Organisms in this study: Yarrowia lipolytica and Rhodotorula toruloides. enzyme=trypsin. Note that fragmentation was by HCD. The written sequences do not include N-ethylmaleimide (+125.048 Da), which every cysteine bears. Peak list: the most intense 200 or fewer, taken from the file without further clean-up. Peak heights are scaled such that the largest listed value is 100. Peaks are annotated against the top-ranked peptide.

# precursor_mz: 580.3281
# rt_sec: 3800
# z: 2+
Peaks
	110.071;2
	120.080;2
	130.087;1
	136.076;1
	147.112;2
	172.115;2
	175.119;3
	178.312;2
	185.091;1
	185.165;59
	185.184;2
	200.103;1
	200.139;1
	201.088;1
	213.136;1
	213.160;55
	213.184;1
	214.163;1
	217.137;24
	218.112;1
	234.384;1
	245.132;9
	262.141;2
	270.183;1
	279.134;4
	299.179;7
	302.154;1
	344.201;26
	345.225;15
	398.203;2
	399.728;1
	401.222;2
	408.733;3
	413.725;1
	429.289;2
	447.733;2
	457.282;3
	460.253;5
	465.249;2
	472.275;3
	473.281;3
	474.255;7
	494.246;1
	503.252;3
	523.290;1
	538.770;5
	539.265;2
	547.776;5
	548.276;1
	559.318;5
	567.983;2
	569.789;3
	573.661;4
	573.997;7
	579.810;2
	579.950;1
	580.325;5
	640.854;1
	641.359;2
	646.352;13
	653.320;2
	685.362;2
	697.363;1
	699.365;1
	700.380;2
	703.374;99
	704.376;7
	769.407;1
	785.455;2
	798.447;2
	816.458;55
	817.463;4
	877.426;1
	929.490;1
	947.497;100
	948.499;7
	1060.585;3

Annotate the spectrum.
175.119 [y1] | 345.225 [y3] | 460.253 [y4] | 559.318 [y5] | 646.352 [y6] | 703.374 [y7] | 816.458 [y8] | 408.733 [y8^2] | 947.497 [y9] | 474.255 [y9^2] | 1060.585 [y10] | 213.160 [b2] | 344.201 [b3] | 457.282 [b4] | 685.362 [y7-H2O] | 798.447 [y8-H2O] | 399.728 [y8-H2O^2] | 929.490 [y9-H2O] | 465.249 [y9-H2O^2] | 185.165 [a2] | 429.289 [a4] | 580.325 [prec^2] | 217.137 [int IM-CO] | 245.132 [int IM] | 302.154 [int MIG] | 214.163 [b2 iso1] | 704.376 [y7 iso1] | 817.463 [y8 iso1] | 948.499 [y9 iso1]

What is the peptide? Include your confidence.
VIMIGSVDGIR, probability 99%

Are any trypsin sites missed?
Missed cleavages: none.